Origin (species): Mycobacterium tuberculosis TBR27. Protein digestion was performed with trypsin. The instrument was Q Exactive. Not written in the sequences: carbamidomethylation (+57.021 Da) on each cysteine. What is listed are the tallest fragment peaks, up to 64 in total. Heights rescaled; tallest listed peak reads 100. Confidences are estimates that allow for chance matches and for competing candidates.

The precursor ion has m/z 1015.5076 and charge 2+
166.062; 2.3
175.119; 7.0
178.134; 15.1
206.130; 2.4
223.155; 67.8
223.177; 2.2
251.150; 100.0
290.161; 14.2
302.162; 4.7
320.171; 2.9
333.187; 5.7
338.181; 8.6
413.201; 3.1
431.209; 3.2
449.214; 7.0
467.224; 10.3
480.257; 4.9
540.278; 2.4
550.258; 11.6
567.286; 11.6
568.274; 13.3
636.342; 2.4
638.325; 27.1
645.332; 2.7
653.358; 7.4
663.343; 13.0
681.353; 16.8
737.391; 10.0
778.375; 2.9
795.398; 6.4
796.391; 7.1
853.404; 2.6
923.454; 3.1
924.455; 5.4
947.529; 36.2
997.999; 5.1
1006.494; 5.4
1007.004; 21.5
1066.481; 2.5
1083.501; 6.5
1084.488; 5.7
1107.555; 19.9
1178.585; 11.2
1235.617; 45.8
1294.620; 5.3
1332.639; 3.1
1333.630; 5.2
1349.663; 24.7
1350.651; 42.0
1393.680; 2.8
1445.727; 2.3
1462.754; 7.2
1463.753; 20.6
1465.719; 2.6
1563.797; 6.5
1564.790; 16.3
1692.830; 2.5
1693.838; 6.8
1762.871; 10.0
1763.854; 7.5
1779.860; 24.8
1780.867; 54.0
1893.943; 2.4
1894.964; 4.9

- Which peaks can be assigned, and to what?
  175.119 y1
223.155 a2
251.150 b2
320.171 b3-H2O
333.187 y3
338.181 b3
431.209 LSET internal
449.214 b4-H2O
467.224 b4
480.257 y4
540.278 a5
550.258 b5-H2O
567.286 y5
568.274 b5
638.325 y6
653.358 a6
663.343 b6-H2O
681.353 b6
737.391 y7
778.375 b7-NH3
795.398 b7
923.454 b9
947.529 y9
1006.494 precursor-H2O^2
1007.004 precursor-NH3^2
1083.501 b10
1084.488 b10+i
1107.555 y10
1178.585 y11
1235.617 y12
1332.639 y13-NH3
1349.663 y13
1445.727 b14-H2O
1462.754 y14
1563.797 y15
1692.830 y16
1779.860 y17

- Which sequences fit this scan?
  HLSETLNGACPIVASFGTR 0.99